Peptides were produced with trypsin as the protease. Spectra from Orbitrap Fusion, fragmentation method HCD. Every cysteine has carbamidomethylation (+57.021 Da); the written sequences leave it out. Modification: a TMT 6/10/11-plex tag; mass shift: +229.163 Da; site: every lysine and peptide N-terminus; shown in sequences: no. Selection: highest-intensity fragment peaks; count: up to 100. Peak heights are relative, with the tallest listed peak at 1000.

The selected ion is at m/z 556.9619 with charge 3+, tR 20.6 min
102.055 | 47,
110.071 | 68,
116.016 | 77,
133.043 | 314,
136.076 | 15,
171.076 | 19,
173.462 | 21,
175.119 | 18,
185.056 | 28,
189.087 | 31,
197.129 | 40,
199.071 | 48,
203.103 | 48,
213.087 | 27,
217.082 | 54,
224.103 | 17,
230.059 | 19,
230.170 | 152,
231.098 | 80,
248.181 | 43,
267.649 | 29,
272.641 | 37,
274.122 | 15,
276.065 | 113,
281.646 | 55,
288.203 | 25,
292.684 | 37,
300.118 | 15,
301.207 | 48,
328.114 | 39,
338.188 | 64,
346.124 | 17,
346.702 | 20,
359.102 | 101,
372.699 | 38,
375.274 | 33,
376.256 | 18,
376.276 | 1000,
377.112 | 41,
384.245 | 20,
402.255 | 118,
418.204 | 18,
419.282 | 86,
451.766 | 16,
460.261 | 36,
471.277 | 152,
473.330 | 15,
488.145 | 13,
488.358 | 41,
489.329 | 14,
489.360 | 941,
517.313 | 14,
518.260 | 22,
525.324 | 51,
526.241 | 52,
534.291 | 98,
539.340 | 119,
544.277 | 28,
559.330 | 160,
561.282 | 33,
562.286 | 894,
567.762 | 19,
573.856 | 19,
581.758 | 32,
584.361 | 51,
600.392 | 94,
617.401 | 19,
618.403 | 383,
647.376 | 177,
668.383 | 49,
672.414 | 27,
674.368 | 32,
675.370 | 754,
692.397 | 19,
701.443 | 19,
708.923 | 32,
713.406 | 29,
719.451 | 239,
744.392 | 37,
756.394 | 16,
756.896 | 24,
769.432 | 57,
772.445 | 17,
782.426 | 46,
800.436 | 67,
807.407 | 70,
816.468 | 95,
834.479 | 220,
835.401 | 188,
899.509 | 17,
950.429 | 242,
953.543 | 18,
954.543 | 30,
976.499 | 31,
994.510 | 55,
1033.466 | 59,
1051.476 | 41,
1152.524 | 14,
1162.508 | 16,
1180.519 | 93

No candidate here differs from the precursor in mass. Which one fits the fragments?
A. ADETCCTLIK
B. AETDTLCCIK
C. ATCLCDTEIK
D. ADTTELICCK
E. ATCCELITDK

C, namely ATCLCDTEIK. Matching b and y ions: 4 for A, 4 for B, 14 for C, 2 for D and 4 for E.

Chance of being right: 99%
Interpreted peaks: y(1) 376.28, y(2) 489.36, b(3) 562.29, b(4) 675.37, y(3) 618.40, immonium C(cam) 133.04, b(6) 950.43, y(4) 719.45, y(5) 834.48, b(5) 835.40, a(4) 647.38, intact tag 230.17, b(2) 402.26, internal CD 276.07, internal CDT-18 359.10, a(3) 534.29, y(5)-18 816.47, y(3)-18 600.39, b(8) 1180.52, internal TE 231.10, a(5) 807.41, b(7)-18 1033.47, y(6) 994.51, internal DT 217.08, internal DT-18 199.07, b(1) 301.21, internal TE-28 203.10, immonium E 102.06, internal CDT 377.11, b(7) 1051.48, internal DTE-18 328.11, internal DT-28 189.09, y(6)-18 976.50, b(3)-18 544.28, internal TE-18 213.09, b(2)-18 384.25, y(4)-18 701.44, internal DTE 346.12, b(8)-18 1162.51, internal CL 274.12, a(8) 1152.52